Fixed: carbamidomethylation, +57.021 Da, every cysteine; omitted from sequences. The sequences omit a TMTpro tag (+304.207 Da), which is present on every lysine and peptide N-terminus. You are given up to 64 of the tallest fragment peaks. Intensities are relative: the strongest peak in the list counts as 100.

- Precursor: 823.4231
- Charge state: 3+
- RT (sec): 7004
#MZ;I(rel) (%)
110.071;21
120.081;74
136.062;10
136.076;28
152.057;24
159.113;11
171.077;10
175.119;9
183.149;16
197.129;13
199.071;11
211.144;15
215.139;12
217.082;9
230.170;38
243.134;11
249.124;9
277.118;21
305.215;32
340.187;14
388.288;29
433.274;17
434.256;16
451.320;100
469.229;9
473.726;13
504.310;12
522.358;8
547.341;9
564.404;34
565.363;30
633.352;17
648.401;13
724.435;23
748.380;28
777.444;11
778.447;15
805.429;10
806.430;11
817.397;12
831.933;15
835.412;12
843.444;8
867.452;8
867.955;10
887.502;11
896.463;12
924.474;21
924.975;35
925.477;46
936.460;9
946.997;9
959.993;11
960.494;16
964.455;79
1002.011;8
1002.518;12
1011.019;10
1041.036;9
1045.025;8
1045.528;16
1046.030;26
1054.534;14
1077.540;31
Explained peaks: 451.320 (y_1 +K) | 564.404 (y_2 +L) | 724.435 (y_3 +C) | 887.502 (y_4 +Y) | 1002.518 (y_5 +D) | 433.274 (b_1 +Q) | 504.310 (b_2 +A) | 633.352 (b_3 +E) | 748.380 (b_4 +D) | 835.412 (b_5 +S) | 964.455 (b_6 +E) | 1077.540 (b_7 +L) | 817.397 (b_5-H2O) | 936.460 (a_6) | 120.081 (immonium F) | 136.076 (immonium Y) | 305.215 (intact tag)
Leading candidate: QAEDSELFELDYCLK
Reliability: almost certain
Alternatives: none in contention
Modifications: only the fixed ones | Chemical formula: C97[13C]14H172N20[15N]4O36S | Theoretical neutral mass: 2467.2438 Da | Error: +1.5 ppm | Bonds covered: 12 of 14 | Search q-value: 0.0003 | Species: Homo sapiens | Stretches of unproven order: F8-L10

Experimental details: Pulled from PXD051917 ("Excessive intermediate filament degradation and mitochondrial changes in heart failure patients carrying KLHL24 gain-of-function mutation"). Organism of origin: Homo sapiens. The sample was digested using trypsin. The mass spectrometer used was Orbitrap Exploris 480, with HCD as the fragmentation method.